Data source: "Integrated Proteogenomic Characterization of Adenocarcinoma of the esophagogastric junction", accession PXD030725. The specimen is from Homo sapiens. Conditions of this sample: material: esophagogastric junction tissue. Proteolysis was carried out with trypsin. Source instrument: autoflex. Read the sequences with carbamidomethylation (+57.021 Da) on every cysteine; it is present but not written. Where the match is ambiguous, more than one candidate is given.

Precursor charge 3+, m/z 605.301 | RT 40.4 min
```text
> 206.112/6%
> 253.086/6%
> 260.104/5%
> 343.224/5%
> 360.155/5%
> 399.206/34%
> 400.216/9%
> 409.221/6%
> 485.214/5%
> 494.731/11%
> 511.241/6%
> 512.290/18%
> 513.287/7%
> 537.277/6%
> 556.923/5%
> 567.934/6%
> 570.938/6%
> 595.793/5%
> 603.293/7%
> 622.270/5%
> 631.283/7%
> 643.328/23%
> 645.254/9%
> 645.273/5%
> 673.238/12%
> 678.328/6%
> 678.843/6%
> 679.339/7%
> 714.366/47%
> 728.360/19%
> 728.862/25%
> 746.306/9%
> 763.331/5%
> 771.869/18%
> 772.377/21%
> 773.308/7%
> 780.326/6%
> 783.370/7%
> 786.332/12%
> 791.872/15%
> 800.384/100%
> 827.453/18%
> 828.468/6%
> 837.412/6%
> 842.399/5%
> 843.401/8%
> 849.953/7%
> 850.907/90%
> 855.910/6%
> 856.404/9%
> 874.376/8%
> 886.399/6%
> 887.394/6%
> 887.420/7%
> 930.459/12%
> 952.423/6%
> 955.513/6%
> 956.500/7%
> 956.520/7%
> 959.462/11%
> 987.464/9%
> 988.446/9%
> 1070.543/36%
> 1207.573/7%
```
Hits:
#1 LTGSTFHDQIAMLSHR 99%
Mods: none | Elemental formula: C78H124N24O24S | Cleavages seen: 12 of 15 | Protein match: Double-stranded RNA-specific adenosine deaminase (ADAR, P55265) | Species: Homo sapiens | Measured neutral mass: 1812.881 Da | Residues whose order the peaks leave open: T5-F6, S14-R16
Fragment annotation: y3 at 399.206, b9-H2O²⁺ at 485.214, y4 at 512.290, y10-NH3²⁺ at 595.793, y5 at 643.328, y6 at 714.366, y12²⁺ at 728.360, y12²⁺ 13C at 728.862, y13²⁺ at 771.869, y13²⁺ 13C at 772.377, y14-NH3²⁺ at 791.872, y14²⁺ at 800.384, y7 at 827.453, y15-NH3²⁺ at 842.399, y15²⁺ at 850.907, y8 at 955.513, y8 13C at 956.520, b9 at 987.464, y9 at 1070.543, y10 at 1207.573